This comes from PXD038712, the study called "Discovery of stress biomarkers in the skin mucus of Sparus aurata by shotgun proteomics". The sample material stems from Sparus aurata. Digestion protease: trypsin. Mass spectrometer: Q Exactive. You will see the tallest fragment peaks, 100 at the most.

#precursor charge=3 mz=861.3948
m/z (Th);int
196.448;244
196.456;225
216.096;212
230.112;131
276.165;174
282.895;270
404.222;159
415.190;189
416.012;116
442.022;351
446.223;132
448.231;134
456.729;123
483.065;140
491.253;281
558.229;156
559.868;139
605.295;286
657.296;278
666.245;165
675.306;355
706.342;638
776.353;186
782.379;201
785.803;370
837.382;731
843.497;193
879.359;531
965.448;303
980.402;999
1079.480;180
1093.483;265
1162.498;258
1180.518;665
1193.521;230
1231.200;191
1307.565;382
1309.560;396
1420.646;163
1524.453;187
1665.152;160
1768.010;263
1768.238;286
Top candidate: HSTYSVTNGSQLNNNQMTNSQTR
Match confidence: 0.99
PTMs: none
Formula: C102H164N36O41S
Backbone bonds with an ion: 13 of 22
Observed mass: 2581.163 Da
Order not shown by the fragments: H1-V6, N8-Q11, T22-R23
Assigned peaks: 276.17 y2 +TR, 404.22 y3 +Q, 491.25 y4 +S, 605.30 y5 +N, 706.34 y6 +T, 837.38 y7 +M, 965.45 y8 +Q, 1079.48 y9 +N, 1193.52 y10 +N, 1307.57 y11 +N, 1420.65 y12 +L, 675.31 b6, 776.35 b7 +T, 1162.50 b11, 558.23 b5-H2O, 657.30 b6-H2O